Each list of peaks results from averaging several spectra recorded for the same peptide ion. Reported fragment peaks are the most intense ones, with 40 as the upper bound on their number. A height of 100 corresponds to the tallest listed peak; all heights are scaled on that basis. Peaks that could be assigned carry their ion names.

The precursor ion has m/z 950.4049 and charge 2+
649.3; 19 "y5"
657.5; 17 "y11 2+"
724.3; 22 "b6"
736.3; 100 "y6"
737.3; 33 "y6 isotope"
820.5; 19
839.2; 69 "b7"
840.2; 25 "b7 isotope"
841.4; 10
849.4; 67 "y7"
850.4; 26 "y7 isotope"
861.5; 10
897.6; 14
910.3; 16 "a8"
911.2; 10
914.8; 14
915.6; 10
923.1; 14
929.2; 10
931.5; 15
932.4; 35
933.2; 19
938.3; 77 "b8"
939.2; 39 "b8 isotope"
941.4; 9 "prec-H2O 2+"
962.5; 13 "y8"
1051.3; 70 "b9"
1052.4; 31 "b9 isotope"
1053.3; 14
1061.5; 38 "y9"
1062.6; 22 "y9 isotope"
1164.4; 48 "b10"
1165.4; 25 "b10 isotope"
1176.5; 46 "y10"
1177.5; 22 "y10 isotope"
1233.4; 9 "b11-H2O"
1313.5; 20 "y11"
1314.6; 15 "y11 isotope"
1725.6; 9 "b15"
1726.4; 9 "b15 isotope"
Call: C(pyrocam)GQEEHDVLLSTEEDR
Confidence: 0.99
Other possibilities: none
Bond coverage: 8 of 15

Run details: Sample: Rattus norvegicus. Fragmentation was carried out by CID. Fragment masses are of low resolution, good to about 0.5 m/z.